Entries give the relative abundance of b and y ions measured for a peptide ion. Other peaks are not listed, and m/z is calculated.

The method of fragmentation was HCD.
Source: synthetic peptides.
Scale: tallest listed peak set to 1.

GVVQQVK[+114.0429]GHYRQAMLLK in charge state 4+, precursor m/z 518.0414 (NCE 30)
147.113 / 0.350 "y1", 157.097 / 0.480 "b2", 256.166 / 0.130 "b3", 260.197 / 0.170 "y2"
373.281 / 0.050 "y3", 486.938 / 0.070 "y11³⁺", 511.794 / 0.090 "y8²⁺", 512.283 / 0.100 "b5"
519.961 / 0.210 "y12³⁺", 562.647 / 0.150 "y13³⁺", 580.324 / 0.130 "y9²⁺", 605.333 / 0.240 "y14³⁺"
608.835 / 0.550 "y10²⁺", 638.356 / 0.760 "y15³⁺", 683.871 / 0.080 "b11²⁺", 729.904 / 0.490 "y11²⁺"
779.438 / 0.460 "y12²⁺", 783.418 / 0.040 "b13²⁺", 843.467 / 1.000 "y13²⁺", 848.939 / 0.050 "b14²⁺"
905.481 / 0.050 "b15²⁺", 907.496 / 0.130 "y14²⁺"

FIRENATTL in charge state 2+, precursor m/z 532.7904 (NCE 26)
132.102 / 0.230 "y1", 233.150 / 0.810 "y2", 261.160 / 0.030 "b2", 334.197 / 0.040 "y3"
366.195 / 0.050 "b6²⁺", 402.714 / 0.060 "y7²⁺", 416.719 / 0.090 "b7²⁺", 417.261 / 0.040 "b3"
467.243 / 0.090 "b8²⁺", 546.303 / 0.030 "b4", 660.346 / 0.080 "b5", 731.383 / 0.390 "b6"
804.421 / 0.200 "y7", 832.431 / 1.000 "b7", 933.479 / 0.460 "b8"

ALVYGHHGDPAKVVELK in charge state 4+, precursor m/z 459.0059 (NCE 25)
147.113 / 0.040 "y1", 185.128 / 0.200 "b2", 260.197 / 0.120 "y2", 284.197 / 0.020 "b3"
442.284 / 0.460 "y8²⁺", 443.914 / 0.020 "y12³⁺", 462.921 / 0.060 "y13³⁺", 475.728 / 0.020 "b9²⁺"
488.308 / 0.020 "y4", 517.276 / 0.350 "y14³⁺", 528.308 / 0.030 "y10²⁺", 550.298 / 1.000 "y15³⁺"
587.376 / 0.050 "y5", 587.993 / 0.070 "y16³⁺", 596.838 / 0.050 "y11²⁺", 693.878 / 0.120 "y13²⁺"
775.410 / 0.080 "y14²⁺", 883.561 / 0.020 "y8"

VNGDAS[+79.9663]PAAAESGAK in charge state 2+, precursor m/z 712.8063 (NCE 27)
147.113 / 0.050 "y1", 214.119 / 0.290 "b2", 218.150 / 0.020 "y2", 271.140 / 0.090 "b3"
275.171 / 0.060 "y3", 362.203 / 0.180 "y4", 386.167 / 0.170 "b4", 401.209 / 0.020 "y9²⁺"
457.204 / 0.050 "b5", 491.246 / 0.140 "y5", 520.226 / 0.010 "y11²⁺", 562.283 / 0.340 "y6"
577.740 / 0.010 "y12²⁺", 606.251 / 0.180 "y13²⁺", 624.203 / 0.010 "b6", 633.320 / 0.250 "y7"
663.272 / 0.240 "y14²⁺", 801.410 / 1.000 "y9", 863.329 / 0.020 "b9", 968.408 / 0.300 "y10"
1039.446 / 0.210 "y11", 1154.473 / 0.070 "y12", 1211.494 / 0.260 "y13", 1325.537 / 0.020 "y14"